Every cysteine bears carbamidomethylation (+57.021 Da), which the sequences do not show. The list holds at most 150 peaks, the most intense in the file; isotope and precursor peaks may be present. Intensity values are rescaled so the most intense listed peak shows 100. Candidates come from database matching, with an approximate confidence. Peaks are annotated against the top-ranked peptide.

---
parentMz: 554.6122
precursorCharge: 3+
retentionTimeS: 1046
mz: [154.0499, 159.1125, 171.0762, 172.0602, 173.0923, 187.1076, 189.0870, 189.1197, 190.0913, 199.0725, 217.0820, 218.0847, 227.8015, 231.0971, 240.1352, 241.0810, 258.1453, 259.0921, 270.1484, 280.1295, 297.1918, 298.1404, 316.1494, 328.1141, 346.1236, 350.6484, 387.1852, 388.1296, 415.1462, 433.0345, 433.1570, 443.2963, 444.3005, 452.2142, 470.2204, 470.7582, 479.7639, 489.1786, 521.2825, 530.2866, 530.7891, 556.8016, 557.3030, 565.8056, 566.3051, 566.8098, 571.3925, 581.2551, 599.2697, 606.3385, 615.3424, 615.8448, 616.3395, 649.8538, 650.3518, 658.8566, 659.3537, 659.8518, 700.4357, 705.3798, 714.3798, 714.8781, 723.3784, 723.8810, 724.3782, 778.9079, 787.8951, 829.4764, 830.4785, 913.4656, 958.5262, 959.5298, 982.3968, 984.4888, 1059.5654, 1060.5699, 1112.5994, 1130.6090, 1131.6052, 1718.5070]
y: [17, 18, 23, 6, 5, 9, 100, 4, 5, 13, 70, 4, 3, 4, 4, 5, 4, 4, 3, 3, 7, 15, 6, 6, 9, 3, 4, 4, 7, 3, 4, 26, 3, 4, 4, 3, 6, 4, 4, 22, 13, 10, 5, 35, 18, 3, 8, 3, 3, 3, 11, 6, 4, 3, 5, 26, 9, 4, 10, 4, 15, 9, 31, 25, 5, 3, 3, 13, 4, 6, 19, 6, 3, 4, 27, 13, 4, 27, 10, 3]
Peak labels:
443.2963	y4
571.3925	y5
700.4357	y6
829.4764	y7
958.5262	y8
479.7639	y8++
1059.5654	y9
530.2866	y9++
1130.6090	y10
565.8056	y10++
615.3424	y11++
658.8566	y12++
723.3784	y13++
787.8951	y14++
217.0820	b2
346.1236	b3
433.1570	b4
470.7582	y8-H2O++
521.2825	y9-H2O++
1112.5994	y10-H2O
556.8016	y10-H2O++
606.3385	y11-H2O++
649.8538	y12-H2O++
650.3518	y12-NH3++
714.3798	y13-H2O++
199.0725	b2-H2O
328.1141	b3-H2O
415.1462	b4-H2O
189.0870	a2
159.1125	internal SV-CO
173.0923	internal AT
187.1076	internal SV
231.0971	internal TE
240.1352	internal EK-H2O
241.0810	internal EE-H2O
258.1453	internal EK
259.0921	internal EE
297.1918	internal KPA
298.1404	internal ESV-H2O
316.1494	internal ESV
387.1852	internal EEK
190.0913	a2 isotope
218.0847	b2 isotope
444.3005	y4 isotope
530.7891	y9++ isotope
557.3030	y10-H2O++ isotope
566.3051	y10++ isotope
566.8098	y10++ 2nd isotope
615.8448	y11++ isotope
659.3537	y12++ isotope
659.8518	y12++ 2nd isotope
714.8781	y13-H2O++ isotope
723.8810	y13++ isotope
724.3782	y13++ 2nd isotope
830.4785	y7 isotope
959.5298	y8 isotope
1060.5699	y9 isotope
1131.6052	y10 isotope
Candidates, best first:
  SEESVATEEEKPAKK	firm
PTMs: none
Chemical formula: C69H116N18O29
Calculated monoisotopic mass: 1660.8156 Da
Cleavages seen: 11 of 14
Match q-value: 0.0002
Protein match: Reelin domain-containing protein (RvY_09979, A0A1D1VB89)
Position in protein: 346-360
Observed mass: 1660.815 Da
Order taken from the database: P12-K15

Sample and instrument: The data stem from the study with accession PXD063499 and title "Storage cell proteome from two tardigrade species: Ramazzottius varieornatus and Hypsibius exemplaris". The study's record names Ramazzottius varieornatus and Hypsibius exemplaris. For digestion, trypsin was used. These are HCD spectra acquired on Orbitrap Exploris 480.